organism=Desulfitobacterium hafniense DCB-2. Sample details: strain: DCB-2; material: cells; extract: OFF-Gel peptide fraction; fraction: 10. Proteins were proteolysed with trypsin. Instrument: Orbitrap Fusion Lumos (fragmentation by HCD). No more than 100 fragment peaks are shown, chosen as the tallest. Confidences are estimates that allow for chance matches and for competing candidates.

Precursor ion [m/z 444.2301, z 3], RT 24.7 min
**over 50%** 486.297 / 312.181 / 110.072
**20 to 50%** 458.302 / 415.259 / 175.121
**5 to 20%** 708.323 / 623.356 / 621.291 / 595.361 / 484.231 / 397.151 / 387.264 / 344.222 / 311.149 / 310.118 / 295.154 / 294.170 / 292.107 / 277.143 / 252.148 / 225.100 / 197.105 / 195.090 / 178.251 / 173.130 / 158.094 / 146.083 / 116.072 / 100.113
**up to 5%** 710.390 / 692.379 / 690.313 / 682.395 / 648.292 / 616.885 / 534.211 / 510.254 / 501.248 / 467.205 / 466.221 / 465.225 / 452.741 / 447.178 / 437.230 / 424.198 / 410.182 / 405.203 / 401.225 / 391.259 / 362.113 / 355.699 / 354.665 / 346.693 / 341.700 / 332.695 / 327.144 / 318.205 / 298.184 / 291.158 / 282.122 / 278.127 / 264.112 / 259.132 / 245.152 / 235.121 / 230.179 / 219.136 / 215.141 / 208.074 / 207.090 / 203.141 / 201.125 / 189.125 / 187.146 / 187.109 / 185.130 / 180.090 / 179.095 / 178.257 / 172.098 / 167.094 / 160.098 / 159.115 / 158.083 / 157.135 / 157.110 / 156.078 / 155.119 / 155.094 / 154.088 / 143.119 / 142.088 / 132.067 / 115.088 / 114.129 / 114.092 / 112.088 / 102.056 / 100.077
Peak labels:
* 175.121 = y1 +R
* 312.181 = y2 +H
* 484.231 = y4 +GD
* 621.291 = y5 +H
* 311.149 = y5 2+
* 708.323 = y6 +S
* 354.665 = y6 2+
* 415.259 = b3 +(+229.16)-GGA
* 486.297 = b4 +A
* 623.356 = b5 +H
* 710.390 = b6 +S
* 355.699 = b6 2+
* 452.741 = b8 2+ +HG
* 510.254 = b9 2+ +D
* 157.110 = y1-H2O
* 158.094 = y1-NH3
* 294.170 = y2-H2O
* 295.154 = y2-NH3
* 410.182 = y3-NH3
* 466.221 = y4-H2O
* 467.205 = y4-NH3
* 690.313 = y6-H2O
* 692.379 = b6-H2O
* 346.693 = b6-H2O 2+
* 501.248 = b9-H2O 2+
* 387.264 = a3
* 595.361 = a5
* 682.395 = a6
* 167.094 = internal HG-CO
* 195.090 = internal HG
* 197.105 = internal HS-CO
* 207.090 = internal HS-H2O
* 225.100 = internal HS
* 264.112 = internal SHG-H2O
* 282.122 = internal SHG
* 310.118 = internal HGD
* 397.151 = internal SHGD
* 447.178 = internal HGDH
* 110.072 = immonium H
* 112.088 = immonium R-NH3
Likeliest peptide: (+229.16)-GGAAHSHGDHR [almost certain]
Molecular formula: C51[13C]4H84N21[15N]O17; Calculated mass: 1329.6489 Da; Error: +14.7 ppm; Intensity explained: 69%; Backbone bonds with an ion: 8 of 10; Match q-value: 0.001; Protein: 3-phosphoshikimate 1-carboxyvinyltransferase (aroA, B8G2R0); Stretches of unproven order: G1-A3